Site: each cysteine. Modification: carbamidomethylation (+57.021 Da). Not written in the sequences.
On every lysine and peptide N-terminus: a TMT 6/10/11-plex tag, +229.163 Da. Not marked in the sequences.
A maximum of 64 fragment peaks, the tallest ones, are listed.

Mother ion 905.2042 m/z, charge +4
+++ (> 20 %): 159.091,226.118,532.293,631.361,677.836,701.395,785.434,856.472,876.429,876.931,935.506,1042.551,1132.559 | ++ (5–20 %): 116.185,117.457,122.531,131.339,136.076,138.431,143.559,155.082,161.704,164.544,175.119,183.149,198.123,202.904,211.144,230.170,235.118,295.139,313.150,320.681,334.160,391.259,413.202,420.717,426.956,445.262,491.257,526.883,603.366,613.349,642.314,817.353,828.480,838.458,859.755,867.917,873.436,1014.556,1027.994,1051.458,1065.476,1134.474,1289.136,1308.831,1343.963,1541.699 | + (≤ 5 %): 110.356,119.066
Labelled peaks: 175.119 (y1 +R), 491.257 (y4 +TQS), 701.395 (y6 +PL), 838.458 (y7 +H), 935.506 (y8 +P), 876.429 (y16^2), 1132.559 (y21^2), 445.262 (b2 +SQ), 532.293 (b3 +S), 631.361 (b4 +V), 785.434 (b6 +PG), 856.472 (b7 +A), 1042.551 (b8 +W), 867.917 (y16-NH3^2), 613.349 (b4-H2O), 603.366 (a4), 828.480 (a7), 1014.556 (a8), 155.082 (internal PG), 183.149 (internal PL-CO), 198.123 (internal QP-CO), 211.144 (internal PL), 226.118 (internal QP), 235.118 (internal PH), 295.139 (internal SQP-H2O), 313.150 (internal SQP), 159.091 (imm. W), 230.170 (intact tag), 876.931 (y16^2 M+1)
Assignment: SQSVPGAWPGASPLSSQPLSGSSCQPHPLTQSR
Certainty: 0.90
Modifications: only the fixed ones; Chemical formula: C152[13C]4H246N45[15N]O51S; Bonds covered: 13 of 32; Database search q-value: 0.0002; Organism: Felis catus; Measured neutral mass: 3616.788 Da; Residues whose order the peaks leave open: S1-Q2, P5-G6, P9-S12, P13-Q17, P18-Q25, P28-L29, T30-S32

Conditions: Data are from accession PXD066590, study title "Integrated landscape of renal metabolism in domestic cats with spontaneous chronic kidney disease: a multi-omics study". Sample species: Felis catus. Sample conditions: material: kidney medulla. For digestion, trypsin was used. Which instrument? Orbitrap Fusion Lumos.